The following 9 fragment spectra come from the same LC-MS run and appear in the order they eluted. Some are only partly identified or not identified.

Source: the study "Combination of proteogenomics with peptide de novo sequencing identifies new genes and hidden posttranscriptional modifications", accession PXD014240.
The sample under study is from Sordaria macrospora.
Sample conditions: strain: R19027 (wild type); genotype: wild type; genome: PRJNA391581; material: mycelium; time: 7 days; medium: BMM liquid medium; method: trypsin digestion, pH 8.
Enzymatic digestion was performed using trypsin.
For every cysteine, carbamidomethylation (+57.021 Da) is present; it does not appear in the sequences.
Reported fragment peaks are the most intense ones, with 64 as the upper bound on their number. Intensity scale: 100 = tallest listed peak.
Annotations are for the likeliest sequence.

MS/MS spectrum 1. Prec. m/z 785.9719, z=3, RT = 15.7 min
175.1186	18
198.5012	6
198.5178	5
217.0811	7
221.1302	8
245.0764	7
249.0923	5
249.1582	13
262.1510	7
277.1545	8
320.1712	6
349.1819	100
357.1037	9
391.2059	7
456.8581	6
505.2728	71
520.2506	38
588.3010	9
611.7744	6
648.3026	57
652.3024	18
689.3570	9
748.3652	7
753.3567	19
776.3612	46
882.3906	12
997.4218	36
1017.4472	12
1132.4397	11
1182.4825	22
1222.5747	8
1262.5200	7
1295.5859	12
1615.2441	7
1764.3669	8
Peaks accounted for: -
Sequences that fit: no confident match

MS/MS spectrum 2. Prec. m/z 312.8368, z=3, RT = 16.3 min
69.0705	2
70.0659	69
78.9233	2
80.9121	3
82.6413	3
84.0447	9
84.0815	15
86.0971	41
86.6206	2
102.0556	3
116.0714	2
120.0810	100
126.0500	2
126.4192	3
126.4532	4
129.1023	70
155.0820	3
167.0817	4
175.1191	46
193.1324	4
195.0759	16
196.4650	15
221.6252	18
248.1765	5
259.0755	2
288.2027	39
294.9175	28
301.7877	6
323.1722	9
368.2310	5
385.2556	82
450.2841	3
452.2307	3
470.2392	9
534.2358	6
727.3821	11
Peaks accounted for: -
Sequences that fit: none found

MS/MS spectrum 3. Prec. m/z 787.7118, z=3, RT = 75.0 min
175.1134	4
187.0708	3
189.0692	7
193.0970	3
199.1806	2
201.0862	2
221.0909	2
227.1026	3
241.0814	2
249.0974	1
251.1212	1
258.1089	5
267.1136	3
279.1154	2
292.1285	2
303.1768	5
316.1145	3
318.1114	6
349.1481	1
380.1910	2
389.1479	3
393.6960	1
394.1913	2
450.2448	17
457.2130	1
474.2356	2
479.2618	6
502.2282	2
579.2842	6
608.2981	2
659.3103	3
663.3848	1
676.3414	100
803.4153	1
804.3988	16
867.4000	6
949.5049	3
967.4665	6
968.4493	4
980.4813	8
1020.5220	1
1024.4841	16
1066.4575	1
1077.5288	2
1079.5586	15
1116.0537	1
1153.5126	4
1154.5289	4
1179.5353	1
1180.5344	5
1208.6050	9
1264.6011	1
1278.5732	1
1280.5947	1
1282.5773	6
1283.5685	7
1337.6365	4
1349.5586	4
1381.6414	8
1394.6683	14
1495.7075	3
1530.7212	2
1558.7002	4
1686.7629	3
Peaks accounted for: -
Sequences that fit: none found

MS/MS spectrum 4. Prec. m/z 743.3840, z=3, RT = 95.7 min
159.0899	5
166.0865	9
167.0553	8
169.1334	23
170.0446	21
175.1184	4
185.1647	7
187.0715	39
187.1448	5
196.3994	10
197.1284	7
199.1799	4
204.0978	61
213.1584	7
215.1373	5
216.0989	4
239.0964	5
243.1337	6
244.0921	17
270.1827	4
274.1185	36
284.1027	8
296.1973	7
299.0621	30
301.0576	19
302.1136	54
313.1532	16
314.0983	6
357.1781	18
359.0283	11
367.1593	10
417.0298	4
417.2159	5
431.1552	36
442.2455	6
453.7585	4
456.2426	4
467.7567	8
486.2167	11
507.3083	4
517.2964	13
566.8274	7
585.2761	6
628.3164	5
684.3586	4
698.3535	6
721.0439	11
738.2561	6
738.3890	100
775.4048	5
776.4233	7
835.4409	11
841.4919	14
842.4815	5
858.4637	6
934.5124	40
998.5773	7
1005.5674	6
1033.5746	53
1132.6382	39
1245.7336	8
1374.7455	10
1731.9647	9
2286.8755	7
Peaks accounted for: -
Sequences that fit: not identified

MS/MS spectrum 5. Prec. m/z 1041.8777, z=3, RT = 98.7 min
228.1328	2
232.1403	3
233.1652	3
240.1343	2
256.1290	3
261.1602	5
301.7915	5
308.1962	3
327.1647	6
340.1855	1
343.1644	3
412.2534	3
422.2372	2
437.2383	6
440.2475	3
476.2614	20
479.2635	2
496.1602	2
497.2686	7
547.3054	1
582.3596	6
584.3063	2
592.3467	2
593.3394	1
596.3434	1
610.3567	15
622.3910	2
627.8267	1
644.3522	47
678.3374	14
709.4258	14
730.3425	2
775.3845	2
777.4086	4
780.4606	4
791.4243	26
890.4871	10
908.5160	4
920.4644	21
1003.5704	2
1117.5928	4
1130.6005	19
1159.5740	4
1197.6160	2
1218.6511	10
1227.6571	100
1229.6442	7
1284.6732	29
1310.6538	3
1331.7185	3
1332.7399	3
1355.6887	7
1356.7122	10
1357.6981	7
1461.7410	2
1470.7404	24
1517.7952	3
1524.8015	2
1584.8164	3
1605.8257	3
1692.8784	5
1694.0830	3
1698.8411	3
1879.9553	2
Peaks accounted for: -
Sequences that fit: unidentified

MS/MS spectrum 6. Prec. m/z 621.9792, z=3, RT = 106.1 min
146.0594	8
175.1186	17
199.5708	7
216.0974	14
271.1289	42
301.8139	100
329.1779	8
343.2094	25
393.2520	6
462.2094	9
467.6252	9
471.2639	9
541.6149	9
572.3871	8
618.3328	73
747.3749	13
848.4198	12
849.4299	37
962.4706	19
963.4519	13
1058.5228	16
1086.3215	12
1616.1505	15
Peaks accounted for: -
Sequences that fit: none found

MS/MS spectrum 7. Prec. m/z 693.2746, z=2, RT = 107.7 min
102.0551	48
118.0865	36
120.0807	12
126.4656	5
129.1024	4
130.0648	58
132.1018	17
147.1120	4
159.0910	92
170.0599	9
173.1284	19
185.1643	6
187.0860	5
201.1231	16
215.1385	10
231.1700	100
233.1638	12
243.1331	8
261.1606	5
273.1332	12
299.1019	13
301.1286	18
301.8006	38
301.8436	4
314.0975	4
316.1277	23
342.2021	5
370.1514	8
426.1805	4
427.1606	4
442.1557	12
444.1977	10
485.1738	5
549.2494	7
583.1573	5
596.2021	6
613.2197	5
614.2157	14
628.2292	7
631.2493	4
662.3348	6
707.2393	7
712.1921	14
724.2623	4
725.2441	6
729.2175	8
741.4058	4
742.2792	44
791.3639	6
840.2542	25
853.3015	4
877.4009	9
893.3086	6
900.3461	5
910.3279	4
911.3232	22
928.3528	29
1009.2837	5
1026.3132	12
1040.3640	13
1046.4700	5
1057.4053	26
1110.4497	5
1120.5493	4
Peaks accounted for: -
Sequences that fit: not identified

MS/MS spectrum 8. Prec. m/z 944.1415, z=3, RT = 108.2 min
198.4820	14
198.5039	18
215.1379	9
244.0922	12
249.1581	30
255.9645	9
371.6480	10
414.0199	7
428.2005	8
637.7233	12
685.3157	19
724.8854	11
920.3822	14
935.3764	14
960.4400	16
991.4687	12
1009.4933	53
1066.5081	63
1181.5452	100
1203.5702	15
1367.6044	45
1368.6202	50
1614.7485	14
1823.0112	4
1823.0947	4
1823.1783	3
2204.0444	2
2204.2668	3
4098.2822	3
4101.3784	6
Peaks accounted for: -
Sequences that fit: unassigned

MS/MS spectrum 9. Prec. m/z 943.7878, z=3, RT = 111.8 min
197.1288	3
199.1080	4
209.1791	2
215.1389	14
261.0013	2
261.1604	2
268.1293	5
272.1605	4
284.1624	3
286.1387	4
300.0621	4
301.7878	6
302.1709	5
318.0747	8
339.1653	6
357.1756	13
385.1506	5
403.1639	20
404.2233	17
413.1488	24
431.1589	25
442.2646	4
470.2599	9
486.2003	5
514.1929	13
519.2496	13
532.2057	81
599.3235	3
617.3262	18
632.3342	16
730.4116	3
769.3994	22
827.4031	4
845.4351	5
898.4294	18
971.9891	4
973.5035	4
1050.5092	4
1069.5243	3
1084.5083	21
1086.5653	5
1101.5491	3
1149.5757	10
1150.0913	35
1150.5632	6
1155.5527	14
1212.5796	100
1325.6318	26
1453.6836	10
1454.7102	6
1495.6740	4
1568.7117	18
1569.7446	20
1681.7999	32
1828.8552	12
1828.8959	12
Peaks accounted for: -
Sequences that fit: unassigned